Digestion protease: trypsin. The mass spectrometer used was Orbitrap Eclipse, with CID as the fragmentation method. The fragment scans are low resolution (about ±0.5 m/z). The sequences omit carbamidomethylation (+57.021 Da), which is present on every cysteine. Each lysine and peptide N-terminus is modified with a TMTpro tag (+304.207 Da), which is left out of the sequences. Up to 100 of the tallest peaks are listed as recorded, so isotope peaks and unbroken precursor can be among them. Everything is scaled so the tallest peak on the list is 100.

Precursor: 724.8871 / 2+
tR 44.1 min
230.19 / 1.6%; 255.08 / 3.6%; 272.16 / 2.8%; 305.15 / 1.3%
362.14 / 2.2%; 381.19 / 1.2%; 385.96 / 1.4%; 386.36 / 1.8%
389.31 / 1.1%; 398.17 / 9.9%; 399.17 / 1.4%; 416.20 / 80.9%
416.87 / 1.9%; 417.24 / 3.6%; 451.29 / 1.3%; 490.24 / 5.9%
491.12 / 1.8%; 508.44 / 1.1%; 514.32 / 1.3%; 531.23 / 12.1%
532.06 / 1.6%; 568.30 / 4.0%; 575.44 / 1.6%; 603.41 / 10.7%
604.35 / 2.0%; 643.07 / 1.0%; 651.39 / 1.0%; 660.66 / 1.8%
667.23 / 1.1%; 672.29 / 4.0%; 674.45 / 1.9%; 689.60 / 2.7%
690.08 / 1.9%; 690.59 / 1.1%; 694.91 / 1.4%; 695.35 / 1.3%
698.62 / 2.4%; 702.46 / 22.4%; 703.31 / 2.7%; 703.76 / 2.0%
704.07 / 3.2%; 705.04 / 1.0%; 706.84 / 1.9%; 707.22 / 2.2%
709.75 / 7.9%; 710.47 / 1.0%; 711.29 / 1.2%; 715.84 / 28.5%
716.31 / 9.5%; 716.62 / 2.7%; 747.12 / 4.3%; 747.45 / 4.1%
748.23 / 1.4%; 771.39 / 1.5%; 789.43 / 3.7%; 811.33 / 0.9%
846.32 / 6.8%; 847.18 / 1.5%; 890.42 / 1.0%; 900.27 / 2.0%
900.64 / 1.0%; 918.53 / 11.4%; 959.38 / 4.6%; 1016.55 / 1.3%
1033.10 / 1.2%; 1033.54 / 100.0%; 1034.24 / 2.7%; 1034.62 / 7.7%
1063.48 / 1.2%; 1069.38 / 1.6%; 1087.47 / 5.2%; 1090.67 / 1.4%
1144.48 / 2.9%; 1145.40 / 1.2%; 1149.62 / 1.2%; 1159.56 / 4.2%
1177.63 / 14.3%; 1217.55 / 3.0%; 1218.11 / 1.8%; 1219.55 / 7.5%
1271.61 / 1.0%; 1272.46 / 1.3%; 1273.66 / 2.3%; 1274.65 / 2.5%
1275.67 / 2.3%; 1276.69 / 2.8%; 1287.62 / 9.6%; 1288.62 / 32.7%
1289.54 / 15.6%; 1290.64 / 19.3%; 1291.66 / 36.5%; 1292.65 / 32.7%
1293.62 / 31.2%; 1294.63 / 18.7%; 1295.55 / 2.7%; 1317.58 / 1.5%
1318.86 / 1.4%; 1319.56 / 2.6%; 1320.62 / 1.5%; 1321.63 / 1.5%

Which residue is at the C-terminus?
Arginine (R).

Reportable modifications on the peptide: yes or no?
No.

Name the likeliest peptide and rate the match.
#1 GQLVSEDGSPR (prob. 99%)

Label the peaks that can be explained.
255.08: y2-NH3 | 272.16: y2 | 362.14: b1 | 398.17: y4-H2O | 416.20: y4 | 490.24: b2 | 491.12: b2 iso1 | 531.23: y5 | 532.06: y5 iso1 | 603.41: b3 | 604.35: b3 iso1 | 702.46: b4 | 703.31: b4 iso1 | 715.84: precursor-H2O++ | 747.45: y7 | 789.43: b5 | 846.32: y8 | 847.18: y8 iso1 | 918.53: b6 | 959.38: y9 | 1033.54: b7 | 1087.47: y10 | 1159.56: b9-H2O | 1177.63: b9 | 1274.65: b10 | 1275.67: b10 iso1